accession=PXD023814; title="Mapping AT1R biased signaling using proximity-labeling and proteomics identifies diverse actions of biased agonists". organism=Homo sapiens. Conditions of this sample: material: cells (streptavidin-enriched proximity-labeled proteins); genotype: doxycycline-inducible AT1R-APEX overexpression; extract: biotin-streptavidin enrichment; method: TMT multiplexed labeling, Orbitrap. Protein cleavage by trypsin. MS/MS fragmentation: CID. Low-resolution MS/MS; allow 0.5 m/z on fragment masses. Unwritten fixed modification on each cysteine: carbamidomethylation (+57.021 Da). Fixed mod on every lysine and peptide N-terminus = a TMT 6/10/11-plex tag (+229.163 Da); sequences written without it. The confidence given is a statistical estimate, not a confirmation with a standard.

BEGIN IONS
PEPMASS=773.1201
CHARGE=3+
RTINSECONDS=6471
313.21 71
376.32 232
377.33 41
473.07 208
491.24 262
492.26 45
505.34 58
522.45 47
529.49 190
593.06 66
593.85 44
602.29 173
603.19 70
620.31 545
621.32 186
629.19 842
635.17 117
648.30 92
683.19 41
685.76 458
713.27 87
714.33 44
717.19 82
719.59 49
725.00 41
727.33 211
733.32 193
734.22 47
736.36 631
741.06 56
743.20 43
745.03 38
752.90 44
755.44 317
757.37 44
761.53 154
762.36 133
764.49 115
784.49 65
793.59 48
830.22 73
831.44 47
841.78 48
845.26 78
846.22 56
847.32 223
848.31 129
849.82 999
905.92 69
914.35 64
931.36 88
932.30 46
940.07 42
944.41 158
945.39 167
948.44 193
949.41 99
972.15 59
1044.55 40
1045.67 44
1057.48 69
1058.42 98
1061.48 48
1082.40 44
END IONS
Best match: YELPLVIQALTNIEDK
Conf.: confident, 99%
Elemental formula: C101[13C]8H179N21[15N]2O31
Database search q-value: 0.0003
Organism: Homo sapiens
Precursor neutral mass: 2316.338 Da
Residues the ladder does not order: Y1-L3, P4-V6, Q8-A9
Fragment ions:
m/z 376.32: y1
m/z 377.33: y1 isotope
m/z 491.24: y2
m/z 492.26: y2 isotope
m/z 602.29: y3-H2O
m/z 620.31: y3
m/z 621.32: y3 isotope
m/z 629.19: b9^2
m/z 635.17: b3
m/z 685.76: b10^2
m/z 733.32: y4
m/z 734.22: y4 isotope
m/z 736.36: b11^2
m/z 847.32: y5
m/z 848.31: y5 isotope
m/z 849.82: b13^2
m/z 931.36: y6-NH3
m/z 932.30: y6-NH3 isotope
m/z 944.41: b6
m/z 948.44: y6
m/z 949.41: y6 isotope
m/z 1057.48: b7
m/z 1061.48: y7